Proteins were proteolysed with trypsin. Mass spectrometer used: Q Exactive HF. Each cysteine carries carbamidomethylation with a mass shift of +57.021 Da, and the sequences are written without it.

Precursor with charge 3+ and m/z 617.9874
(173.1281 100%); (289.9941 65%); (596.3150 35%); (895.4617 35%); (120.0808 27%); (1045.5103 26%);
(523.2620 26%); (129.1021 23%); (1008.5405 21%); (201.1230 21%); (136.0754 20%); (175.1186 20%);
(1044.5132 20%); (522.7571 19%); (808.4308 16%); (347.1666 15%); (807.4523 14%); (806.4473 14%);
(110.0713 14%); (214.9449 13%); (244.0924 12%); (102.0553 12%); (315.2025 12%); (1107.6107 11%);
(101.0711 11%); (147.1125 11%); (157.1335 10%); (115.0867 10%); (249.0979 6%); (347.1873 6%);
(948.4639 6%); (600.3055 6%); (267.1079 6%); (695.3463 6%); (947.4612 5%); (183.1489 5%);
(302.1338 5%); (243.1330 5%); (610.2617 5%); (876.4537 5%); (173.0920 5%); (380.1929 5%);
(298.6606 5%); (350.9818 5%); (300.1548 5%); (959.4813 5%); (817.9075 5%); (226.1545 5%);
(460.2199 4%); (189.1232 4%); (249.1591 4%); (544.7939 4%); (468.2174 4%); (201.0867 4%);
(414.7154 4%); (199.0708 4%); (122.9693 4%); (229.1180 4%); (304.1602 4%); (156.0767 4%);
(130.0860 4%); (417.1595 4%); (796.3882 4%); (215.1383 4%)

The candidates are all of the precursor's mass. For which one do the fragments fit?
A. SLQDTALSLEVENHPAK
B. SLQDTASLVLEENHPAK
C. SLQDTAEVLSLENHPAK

Answer: C
Count the b and y ions that match: 5 for A, 5 for B and 10 for C.

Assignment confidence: 99%
Peaks accounted for: 173.1281 (a2); 895.4617 (y8); 129.1021 (y1-H2O); 1008.5405 (y9); 201.1230 (b2); 1044.5132 (b10); 808.4308 (y7); 110.0713 (imm(H)); 102.0553 (imm(E)); 315.2025 (y3); 1107.6107 (y10); 101.0711 (imm(Q)); 147.1125 (y1); 695.3463 (y6); 302.1338 (int(TAE)); 300.1548 (int(AEV)); 817.9075 (b15++); 130.0860 (y1-NH3); 417.1595 (int(DTAE))